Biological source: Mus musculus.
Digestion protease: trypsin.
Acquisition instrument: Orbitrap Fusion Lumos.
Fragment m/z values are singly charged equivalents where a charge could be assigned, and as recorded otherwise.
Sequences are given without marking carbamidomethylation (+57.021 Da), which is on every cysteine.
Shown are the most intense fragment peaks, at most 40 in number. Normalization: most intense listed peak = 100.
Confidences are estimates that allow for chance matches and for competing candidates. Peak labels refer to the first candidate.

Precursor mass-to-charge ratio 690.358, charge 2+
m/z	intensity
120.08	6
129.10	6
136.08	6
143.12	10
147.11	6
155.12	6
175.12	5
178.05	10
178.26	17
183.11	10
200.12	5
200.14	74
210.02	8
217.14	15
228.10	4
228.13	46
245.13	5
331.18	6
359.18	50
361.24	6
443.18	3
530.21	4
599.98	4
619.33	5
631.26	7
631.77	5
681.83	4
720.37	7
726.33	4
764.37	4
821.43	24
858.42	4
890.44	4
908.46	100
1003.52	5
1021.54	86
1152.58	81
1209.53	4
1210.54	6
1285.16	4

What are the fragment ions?
  147.11 y_1 +K
  361.24 y_3 +TI
  619.33 y_5 +EE
  720.37 y_6 +T
  821.43 y_7 +T
  908.46 y_8 +S
  1021.54 y_9 +I
  1152.58 y_10 +M
  228.13 b_2 +NL
  359.18 b_3 +M
  129.10 y_1-H2O
  1003.52 y_9-H2O
  200.14 a_2
  331.18 a_3
  217.14 internal-LM-CO
  245.13 internal-LM

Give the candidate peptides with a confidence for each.
* NLMISTTEETIK (99%)

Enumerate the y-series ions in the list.
y1, y3, y5, y6, y7, y8, y9 and y10.

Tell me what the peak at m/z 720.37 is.
The peak at m/z 720.37 comes from y_6, that is, the last 6 residues (TEETIK), charge 1+.

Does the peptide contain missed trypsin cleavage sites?
The peptide contains none.

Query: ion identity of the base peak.
The identity of the m/z 908.46 peak is y_8: the last 8 residues (STTEETIK), charge 1+.